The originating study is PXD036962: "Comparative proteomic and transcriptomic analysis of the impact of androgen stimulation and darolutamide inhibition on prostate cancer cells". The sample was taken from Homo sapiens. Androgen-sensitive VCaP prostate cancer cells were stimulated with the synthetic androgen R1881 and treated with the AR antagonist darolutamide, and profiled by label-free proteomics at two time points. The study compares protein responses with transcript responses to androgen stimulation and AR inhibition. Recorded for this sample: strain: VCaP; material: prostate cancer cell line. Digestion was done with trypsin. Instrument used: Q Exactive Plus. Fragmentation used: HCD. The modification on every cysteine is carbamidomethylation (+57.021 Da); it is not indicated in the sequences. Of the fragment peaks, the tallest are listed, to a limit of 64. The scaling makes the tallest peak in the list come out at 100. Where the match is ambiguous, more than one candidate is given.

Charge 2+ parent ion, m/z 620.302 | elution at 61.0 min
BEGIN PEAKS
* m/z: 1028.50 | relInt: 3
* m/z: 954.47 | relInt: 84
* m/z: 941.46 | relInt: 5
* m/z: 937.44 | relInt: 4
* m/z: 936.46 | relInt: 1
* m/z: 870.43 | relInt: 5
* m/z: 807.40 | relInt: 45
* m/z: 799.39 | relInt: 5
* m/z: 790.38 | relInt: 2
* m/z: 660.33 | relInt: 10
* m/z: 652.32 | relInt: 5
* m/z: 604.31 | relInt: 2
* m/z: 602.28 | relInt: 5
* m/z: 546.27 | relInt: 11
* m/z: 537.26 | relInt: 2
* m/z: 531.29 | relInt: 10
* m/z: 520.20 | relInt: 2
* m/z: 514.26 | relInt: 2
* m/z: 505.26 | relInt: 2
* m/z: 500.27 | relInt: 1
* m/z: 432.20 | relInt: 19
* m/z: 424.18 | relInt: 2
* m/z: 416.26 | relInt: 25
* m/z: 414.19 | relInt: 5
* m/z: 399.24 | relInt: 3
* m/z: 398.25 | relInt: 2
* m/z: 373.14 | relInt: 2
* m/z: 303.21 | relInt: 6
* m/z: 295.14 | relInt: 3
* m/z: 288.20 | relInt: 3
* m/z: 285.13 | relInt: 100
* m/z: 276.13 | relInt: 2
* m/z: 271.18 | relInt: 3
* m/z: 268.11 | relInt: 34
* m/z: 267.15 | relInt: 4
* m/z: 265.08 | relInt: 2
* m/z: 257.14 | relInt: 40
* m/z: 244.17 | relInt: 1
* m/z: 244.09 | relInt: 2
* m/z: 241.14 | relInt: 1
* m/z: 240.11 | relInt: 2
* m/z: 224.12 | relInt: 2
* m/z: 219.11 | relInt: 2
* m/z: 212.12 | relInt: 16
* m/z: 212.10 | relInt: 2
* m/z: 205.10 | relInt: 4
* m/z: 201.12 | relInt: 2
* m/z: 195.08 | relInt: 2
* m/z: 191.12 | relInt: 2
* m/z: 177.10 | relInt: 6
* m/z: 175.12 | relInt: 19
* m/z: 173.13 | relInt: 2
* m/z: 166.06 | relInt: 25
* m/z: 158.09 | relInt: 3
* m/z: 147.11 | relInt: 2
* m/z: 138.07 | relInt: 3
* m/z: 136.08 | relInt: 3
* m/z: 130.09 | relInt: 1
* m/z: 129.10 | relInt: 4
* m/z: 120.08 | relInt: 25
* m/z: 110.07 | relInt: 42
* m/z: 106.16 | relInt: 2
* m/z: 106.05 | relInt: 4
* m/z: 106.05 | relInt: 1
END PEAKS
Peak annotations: y1 +R at 175.12 | y2 +L at 288.20 | y3 +Q at 416.26 | y4 +D at 531.29 | y5 +E at 660.33 | y6 +F at 807.40 | y7 +F at 954.47 | y8(2+) +H at 546.27 | b2 +FH at 285.13 | b3 +F at 432.20 | y1-17 at 158.09 | y2-17 at 271.18 | y3-18 at 398.25 | y3-17 at 399.24 | y4-17 at 514.26 | y7-18 at 936.46 | y7-17 at 937.44 | y8-18(2+) at 537.26 | b3-18 at 414.19 | a2 at 257.14 | int DQ at 244.09 | int FF-28 at 267.15 | int FF at 295.14 | int EDQ at 373.14 | int FEDQ at 520.20 | immonium H at 110.07 | immonium F at 120.08
Peptide matches:
1) FHFFEDQLR via the M+1 peak (0.90)
PTMs: none | Calculated monoisotopic mass: 1237.5880 Da | Measured neutral mass: 1238.589 Da (M+1 peak)